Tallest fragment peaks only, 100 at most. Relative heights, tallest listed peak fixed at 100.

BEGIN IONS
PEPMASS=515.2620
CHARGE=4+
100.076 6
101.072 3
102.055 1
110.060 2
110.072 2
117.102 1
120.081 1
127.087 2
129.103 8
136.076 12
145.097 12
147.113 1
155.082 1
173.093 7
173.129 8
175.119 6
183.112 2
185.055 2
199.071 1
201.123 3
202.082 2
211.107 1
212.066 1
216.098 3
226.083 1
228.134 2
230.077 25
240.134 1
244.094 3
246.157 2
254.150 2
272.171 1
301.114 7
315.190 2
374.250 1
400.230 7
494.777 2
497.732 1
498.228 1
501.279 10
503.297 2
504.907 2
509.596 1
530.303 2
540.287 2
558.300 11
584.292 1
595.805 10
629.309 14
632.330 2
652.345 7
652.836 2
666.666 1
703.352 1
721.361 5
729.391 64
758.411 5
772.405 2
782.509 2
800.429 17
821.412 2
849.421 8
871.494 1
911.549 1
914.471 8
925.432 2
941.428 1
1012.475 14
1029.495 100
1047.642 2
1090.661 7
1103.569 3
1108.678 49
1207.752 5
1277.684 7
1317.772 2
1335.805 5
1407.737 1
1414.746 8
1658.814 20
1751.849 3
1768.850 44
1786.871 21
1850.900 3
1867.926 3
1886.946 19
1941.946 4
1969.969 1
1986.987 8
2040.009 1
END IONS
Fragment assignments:
- 175.119: y1+
- 400.230: y3+
- 501.279: y4+
- 315.190: y5++
- 758.411: y6+
- 871.494: y7+
- 1277.684: y11+
- 1414.746: y12+
- 772.405: y13++
- 1786.871: y15+
- 629.309: y16+++
- 1986.987: y17+
- 173.093: b2+
- 1658.814: b15+
- 1768.850: y15-H2O+
- 1867.926: y16-H2O+
- 1969.969: y17-NH3+
- 155.082: b2-H2O+
- 254.150: b3-H2O+
- 498.228: b5-NH3+
- 145.097: a2+
- 101.072: Q immonium
- 102.055: E immonium
- 110.072: H immonium
- 120.081: F immonium
Likeliest peptide: ATVQDEHGTFTLEKTPQR
Reliability: high
Modifications: none
Matched intensity: 28%
Cleavages seen: 12 of 17
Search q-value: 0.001
Observed mass: 2057.019 Da
Specificity: one end was not made by the enzyme
Stretches of unproven order: Q4-D5, G8-T11, P16-Q17

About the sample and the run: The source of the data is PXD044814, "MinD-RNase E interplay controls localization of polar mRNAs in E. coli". The specimen is from Escherichia coli. Minicells purified and lysed; anti-GFP pull-down of MS2-GFP-bound mRNA-protein complexes; on-bead trypsin digestion, C18 stage tips; nano-UPLC (Easy-nLC1000) 240-min gradient on Q Exactive Plus, HCD; MaxQuant/Perseus analysis. The sample: strain: chi1488 (minicell-producing); material: minicells (cell poles); extract: anti-GFP pull-down of MS2-GFP-bound RNA, on-bead tryptic digest. Digested with trypsin. Instrument for these spectra: Q Exactive Plus. Charge deconvolution was applied to those fragments whose charge was readable.